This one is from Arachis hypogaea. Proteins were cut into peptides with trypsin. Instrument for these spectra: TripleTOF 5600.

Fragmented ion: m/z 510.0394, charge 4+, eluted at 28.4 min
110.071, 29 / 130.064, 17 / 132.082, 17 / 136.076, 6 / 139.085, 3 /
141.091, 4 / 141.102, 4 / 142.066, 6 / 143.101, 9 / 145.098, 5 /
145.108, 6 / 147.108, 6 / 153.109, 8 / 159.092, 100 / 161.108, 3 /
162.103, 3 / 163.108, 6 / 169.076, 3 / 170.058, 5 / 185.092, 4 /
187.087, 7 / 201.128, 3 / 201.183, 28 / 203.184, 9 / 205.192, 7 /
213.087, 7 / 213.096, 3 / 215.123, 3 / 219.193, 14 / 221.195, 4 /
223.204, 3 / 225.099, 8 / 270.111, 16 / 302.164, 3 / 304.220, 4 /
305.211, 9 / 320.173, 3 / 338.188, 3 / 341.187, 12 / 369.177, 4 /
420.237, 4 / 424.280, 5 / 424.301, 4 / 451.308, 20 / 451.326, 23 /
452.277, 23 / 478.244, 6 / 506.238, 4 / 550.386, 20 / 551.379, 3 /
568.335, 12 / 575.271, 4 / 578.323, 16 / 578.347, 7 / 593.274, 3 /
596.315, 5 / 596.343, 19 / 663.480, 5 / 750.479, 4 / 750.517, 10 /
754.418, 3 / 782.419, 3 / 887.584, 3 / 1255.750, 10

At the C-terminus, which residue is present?
Lysine, written K.

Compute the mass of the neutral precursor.
Applying (m/z − 1.00728) × 4 yields 2036.128 Da.

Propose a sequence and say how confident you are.
(itraq8)-FGSWPDGVHSLVK(itraq8) (99%)

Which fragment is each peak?
- immonium H, 110.07
- immonium W, 159.09
- internal SL, 201.13
- internal HS, 225.10
- internal PDG, 270.11
- internal HSL, 338.19
- a1, 424.30
- y1, 451.33
- b1, 452.28
- y2, 550.39
- a3, 568.34
- b3-H2O, 578.32
- internal PDGVHS, 593.27
- b3, 596.34
- y3, 663.48
- y4, 750.52
- b4, 782.42
- y5, 887.58
- y9, 1255.75

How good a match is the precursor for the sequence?
The calculated value is m/z 510.0399, and the resulting error is -1.0 ppm.

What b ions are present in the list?
b1, b3 and b4.

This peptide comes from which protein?
Activator of Hsp90 ATPase AHSA1-like N-terminal domain-containing protein (Ahy_B06g080137, A0A444YH54), residues 292 to 304; the same sequence is also encoded elsewhere (other genes: 1).